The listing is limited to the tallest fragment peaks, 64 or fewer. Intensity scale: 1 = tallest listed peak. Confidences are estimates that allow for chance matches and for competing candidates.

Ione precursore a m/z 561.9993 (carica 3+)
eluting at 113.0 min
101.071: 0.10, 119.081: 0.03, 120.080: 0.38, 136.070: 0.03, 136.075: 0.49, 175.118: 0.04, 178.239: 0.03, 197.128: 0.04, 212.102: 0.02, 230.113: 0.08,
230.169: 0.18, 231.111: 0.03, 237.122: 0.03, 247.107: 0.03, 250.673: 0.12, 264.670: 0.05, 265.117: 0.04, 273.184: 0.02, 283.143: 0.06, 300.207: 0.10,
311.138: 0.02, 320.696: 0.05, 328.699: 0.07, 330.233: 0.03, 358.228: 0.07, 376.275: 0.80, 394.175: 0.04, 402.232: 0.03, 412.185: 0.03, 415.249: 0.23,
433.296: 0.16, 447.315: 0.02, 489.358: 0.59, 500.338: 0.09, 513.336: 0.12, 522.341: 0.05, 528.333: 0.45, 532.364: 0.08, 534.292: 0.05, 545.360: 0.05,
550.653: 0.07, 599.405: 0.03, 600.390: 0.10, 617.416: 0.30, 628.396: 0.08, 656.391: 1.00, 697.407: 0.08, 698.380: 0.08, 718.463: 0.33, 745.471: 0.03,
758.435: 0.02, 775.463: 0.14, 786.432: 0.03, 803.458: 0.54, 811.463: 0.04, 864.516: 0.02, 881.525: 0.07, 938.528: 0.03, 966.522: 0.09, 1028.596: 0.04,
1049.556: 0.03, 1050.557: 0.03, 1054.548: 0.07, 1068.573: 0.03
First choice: (+229.16)-QGIQFYTQLK(+229.16)
Match confidence: 99%
Theoretical neutral mass: 1682.9761 Da; Mass error: -0.0 ppm; Backbone bonds with an ion: 9 of 9; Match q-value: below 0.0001; Source protein: methylmalonate-semialdehyde dehydrogenase (CoA acylating) (ALDH6A1, A0ABI8AAA9); Position in protein: 536-545; Precursor neutral mass: 1682.976 Da; Order not fixed by the main ion series: none
Fragment matches: 101.071 (imm(Q)), 120.080 (imm(F)), 136.075 (imm(Y)), 212.102 (internal TQ-18), 230.113 (internal TQ), 230.169 (cleaved tag), 237.122 (internal YT-28), 247.107 (internal YT-18), 265.117 (internal YT), 283.143 (internal FY-28), 311.138 (internal FY), 330.233 (a1), 358.228 (b1), 376.275 (y1), 394.175 (internal FYT-18), 412.185 (internal FYT), 415.249 (b2), 489.358 (y2), 500.338 (a3), 528.333 (b3), 599.405 (y3-18), 600.390 (y3-17), 617.416 (y3), 628.396 (a4), 656.391 (b4), 718.463 (y4), 775.463 (a5), 786.432 (b5-17), 803.458 (b5), 881.525 (y5), 938.528 (a6), 966.522 (b6), 1028.596 (y6), 1049.556 (b7-18), 1050.557 (b7-18 isotope)
Likely also present: (+229.16)-AWGPGLEGGVVGK(+229.16), charge 3, m/z 562.33; its peaks: 433.296 (y2), 532.364 (y3), 698.380 (b5), 745.471 (y6), 811.463 (b6), 1054.548 (b9)

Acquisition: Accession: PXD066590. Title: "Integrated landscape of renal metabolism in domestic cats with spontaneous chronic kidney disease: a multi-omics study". Sampled organism(s): Felis catus. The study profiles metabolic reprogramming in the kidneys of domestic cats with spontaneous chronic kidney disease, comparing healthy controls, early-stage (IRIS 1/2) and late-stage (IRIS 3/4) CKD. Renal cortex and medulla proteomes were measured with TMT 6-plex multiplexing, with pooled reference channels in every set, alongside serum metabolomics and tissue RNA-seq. Sample details: material: kidney cortex. Protease used: trypsin. Measurements were performed with Orbitrap Fusion Lumos as the instrument.